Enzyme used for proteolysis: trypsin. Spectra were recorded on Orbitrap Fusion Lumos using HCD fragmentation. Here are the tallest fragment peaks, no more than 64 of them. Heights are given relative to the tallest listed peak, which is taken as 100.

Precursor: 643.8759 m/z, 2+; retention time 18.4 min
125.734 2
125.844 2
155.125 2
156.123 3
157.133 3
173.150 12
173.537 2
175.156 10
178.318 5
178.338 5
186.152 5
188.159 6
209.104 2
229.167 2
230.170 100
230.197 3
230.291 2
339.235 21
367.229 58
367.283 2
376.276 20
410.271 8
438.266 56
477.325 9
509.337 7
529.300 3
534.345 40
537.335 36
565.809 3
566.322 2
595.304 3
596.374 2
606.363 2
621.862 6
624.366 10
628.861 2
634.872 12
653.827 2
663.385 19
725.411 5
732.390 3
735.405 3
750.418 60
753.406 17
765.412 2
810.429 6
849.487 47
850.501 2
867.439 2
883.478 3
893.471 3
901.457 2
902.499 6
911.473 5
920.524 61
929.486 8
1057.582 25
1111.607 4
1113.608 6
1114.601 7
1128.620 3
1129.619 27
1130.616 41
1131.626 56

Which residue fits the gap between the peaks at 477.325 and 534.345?
It works out to 57.020, which fits glycine (G) (residue mass 57.021).

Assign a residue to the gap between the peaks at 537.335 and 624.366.
Difference 87.031, in line with serine (S) (residue mass 87.032).

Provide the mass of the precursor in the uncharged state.
Neutral mass: 1285.737 Da; formula: (m/z − 1.00728) × 2.

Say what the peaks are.
ion	m/z
tag ion	230.170
y7	920.524
y5	750.418
b1	367.229
b2	438.266
y6	849.487
y3	534.345
b3	537.335
a1	339.235
y1	376.276
y4	663.385
b5	753.406
parent-H2O++	634.872
b4	624.366
y2	477.325
a2	410.271
a3	509.337
b6	810.429
b7	911.473
a5	725.411
a7	883.478
b5-H2O	735.405
b7-H2O	893.471
a4	596.374

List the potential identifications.
(tmt)-HAVSEGTK(tmt)
Match probability: 99%
Close rivals: none close